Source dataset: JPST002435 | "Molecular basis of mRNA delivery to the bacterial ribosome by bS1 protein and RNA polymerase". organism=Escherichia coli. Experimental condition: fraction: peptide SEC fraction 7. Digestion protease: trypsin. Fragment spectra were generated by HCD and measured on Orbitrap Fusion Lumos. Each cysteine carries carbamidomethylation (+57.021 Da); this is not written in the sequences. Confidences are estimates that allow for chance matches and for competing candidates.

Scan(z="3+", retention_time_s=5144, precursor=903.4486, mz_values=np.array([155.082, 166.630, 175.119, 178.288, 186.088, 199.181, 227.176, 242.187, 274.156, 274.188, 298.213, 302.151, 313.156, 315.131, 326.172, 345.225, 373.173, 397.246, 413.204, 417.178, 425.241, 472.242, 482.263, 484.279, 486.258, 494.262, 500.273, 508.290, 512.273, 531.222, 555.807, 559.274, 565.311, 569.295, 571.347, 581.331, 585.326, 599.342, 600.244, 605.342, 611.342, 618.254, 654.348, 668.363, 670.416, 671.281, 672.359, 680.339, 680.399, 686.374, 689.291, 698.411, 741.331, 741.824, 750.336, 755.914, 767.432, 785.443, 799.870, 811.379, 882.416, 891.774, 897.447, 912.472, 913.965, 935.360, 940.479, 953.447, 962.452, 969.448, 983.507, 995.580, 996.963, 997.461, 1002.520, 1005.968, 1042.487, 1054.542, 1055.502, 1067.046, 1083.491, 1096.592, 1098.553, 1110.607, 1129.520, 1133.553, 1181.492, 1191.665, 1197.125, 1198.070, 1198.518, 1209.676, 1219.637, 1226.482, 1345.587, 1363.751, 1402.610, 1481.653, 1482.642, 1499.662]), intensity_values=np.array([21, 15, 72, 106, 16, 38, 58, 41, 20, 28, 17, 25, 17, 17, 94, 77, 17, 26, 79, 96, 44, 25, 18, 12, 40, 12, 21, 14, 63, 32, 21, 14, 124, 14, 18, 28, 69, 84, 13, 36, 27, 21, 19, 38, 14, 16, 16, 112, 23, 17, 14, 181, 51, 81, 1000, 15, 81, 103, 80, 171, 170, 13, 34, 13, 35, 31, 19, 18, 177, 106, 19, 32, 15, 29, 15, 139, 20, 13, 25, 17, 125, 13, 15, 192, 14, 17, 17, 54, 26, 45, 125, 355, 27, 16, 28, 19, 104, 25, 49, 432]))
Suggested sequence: ILASDVVSPLDVPGFDNSAMDGYAVR [very high, 99%]
Error: +2.8 ppm
Matched intensity: 83%
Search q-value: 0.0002
Protein: Molybdopterin molybdenumtransferase (moeA, P12281)
Residues: 39-64
Organism: Escherichia coli
Measured neutral mass: 2707.324 Da
Order taken from the database: S4-D5, P9-L10
Identified fragments: 155.082 = int. PG, 175.119 = y1, 199.181 = a2, 227.176 = b2, 274.188 = y2, 298.213 = b3, 302.151 = int. PGF, 326.172 = int. PLD, 345.225 = y3, 373.173 = int. ASDV, 397.246 = int. VSPL, 413.204 = int. SPLD, 417.178 = int. PGFD, 425.241 = int. PLDV, 482.263 = b5-18, 500.273 = b5, 508.290 = y4, 531.222 = int. PGFDN, 565.311 = y5, 571.347 = a6, 581.331 = b6-18, 599.342 = b6, 618.254 = int. PGFDNS, 670.416 = a7, 680.339 = y6, 680.399 = b7-18, 698.411 = b7, 741.331 = y14-18(2+), 741.824 = y14-17(2+), 750.336 = y14(2+), 767.432 = b8-18, 785.443 = b8, 799.870 = y15(2+), 811.379 = y7, 882.416 = y8, 897.447 = precursor-18(3+), 953.447 = y18-18(2+), 962.452 = y18(2+), 969.448 = y9, 995.580 = b10, 996.963 = y19-18(2+), 997.461 = y19-17(2+), 1005.968 = y19(2+), 1055.502 = y20(2+), 1083.491 = y10, 1110.607 = b11, 1181.492 = y11-17, 1191.665 = b12-18, 1198.518 = y11, 1209.676 = b12, 1345.587 = y12, 1363.751 = b14, 1402.610 = y13, 1481.653 = y14-18, 1482.642 = y14-17, 1499.662 = y14